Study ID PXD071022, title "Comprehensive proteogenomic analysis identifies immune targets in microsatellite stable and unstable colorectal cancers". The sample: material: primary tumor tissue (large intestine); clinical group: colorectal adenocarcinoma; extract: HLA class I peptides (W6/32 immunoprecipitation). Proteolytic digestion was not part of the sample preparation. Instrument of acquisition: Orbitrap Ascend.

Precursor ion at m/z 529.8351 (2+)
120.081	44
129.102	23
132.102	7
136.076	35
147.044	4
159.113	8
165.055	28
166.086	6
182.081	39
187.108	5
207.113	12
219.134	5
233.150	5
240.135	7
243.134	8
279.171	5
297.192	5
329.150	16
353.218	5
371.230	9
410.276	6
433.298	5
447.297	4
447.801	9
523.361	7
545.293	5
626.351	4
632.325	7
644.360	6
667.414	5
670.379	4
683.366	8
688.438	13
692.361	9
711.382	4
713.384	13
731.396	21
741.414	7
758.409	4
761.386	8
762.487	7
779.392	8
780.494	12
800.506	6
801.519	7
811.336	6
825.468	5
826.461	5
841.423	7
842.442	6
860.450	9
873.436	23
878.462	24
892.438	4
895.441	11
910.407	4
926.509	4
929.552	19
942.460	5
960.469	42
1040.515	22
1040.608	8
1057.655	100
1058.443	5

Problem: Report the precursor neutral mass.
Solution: Neutral mass: 1057.656 Da; formula: (m/z − 1.00728) × 2.

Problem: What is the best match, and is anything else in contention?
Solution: KEIPAKIIF
Confidence in the match: 0.99
Not ruled out: none

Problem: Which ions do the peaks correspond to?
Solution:
mz,ion
120.081,imm. F
688.438,y6
780.494,b7
371.230,b3
801.519,y7
240.135,b2-H2O
762.487,b7-H2O
166.086,y1
353.218,b3-H2O
667.414,b6
279.171,y2
447.297,b8(2+)

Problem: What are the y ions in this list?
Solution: y1, y2, y6 and y7.